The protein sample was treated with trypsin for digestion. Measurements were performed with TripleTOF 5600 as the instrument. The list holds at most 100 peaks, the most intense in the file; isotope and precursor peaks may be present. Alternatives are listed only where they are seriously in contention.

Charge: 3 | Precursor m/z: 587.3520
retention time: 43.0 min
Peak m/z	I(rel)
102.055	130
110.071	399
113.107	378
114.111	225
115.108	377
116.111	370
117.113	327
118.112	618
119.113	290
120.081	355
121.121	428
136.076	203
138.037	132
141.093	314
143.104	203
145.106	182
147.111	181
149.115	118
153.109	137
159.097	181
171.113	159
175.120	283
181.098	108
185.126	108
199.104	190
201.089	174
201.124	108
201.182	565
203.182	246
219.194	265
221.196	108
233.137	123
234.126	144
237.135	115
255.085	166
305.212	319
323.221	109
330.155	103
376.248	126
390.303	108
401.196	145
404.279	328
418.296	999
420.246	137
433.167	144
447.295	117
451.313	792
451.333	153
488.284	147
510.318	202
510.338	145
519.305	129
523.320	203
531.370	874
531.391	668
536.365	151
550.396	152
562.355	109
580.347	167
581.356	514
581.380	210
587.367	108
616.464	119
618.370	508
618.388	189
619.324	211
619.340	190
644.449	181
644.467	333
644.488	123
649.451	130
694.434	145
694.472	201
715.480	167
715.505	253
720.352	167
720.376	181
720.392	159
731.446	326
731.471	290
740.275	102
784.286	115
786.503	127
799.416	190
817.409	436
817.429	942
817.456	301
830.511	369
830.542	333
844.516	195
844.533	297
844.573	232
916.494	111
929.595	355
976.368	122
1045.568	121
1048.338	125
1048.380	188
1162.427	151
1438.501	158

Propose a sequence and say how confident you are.
1) [+304.2054]-ILIAEVPTMAIER - almost certain

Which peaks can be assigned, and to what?
mz,ion
175.120,y1 +R
488.284,y4 +AIE
619.324,y5 +M
720.376,y6 +T
817.429,y7 +P
916.494,y8 +V
418.296,b1 +[+304.2054]-I
531.391,b2 +L
644.467,b3 +I
715.505,b4 +A
844.533,b5 +E
799.416,y7-18
390.303,a1
616.464,a3
581.356,prec-18^3+
102.055,imm(E)
305.212,intact tag
113.107,reporter
114.111,reporter
115.108,reporter
116.111,reporter
117.113,reporter
118.112,reporter
119.113,reporter
121.121,reporter

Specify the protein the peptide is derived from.
DNA-directed RNA polymerases I and III subunit RPAC1 (Ahy_B09g096217, A0A444XJ82), residues 121 to 133 (not unique: other genes encoding it, 3).

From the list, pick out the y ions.
y1, y4, y5, y6, y7 and y8.

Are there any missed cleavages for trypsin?
The peptide contains none.